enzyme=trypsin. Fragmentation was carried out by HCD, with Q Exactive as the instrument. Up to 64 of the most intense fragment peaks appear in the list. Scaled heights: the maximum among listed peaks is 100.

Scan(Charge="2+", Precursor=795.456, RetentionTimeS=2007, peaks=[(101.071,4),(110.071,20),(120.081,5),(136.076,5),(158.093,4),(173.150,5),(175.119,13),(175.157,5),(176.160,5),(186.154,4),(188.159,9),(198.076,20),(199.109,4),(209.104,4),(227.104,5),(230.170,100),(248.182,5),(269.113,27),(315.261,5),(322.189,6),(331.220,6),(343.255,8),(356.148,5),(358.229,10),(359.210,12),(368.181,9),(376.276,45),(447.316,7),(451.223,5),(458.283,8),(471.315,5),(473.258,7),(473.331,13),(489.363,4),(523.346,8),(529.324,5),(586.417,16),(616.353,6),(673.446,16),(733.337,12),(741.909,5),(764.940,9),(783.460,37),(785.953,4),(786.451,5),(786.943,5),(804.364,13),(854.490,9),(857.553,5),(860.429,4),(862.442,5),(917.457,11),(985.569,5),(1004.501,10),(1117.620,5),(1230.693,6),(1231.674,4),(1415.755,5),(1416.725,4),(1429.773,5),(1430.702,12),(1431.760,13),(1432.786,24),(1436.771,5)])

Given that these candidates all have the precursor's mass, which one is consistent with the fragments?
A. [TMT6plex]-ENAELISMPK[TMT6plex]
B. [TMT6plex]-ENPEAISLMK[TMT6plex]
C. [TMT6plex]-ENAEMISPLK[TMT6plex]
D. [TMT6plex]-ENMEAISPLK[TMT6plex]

Chosen: D ([TMT6plex]-ENMEAISPLK[TMT6plex]). Count the b and y ions that match: 6 for A, 5 for B, 11 for C and 13 for D.

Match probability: 0.99
Fragment matches: {"y1": 376.276, "y2": 489.363, "y3": 586.417, "y4": 673.446, "y6": 857.553, "y9": 1231.674, "y9²⁺": 616.353, "b1": 359.210, "b2": 473.258, "b4": 733.337, "b5": 804.364, "b6": 917.457, "b7": 1004.501, "a1": 331.220, "precursor-H2O²⁺": 786.451, "precursor-NH3²⁺": 786.943, "tag ion": 230.170}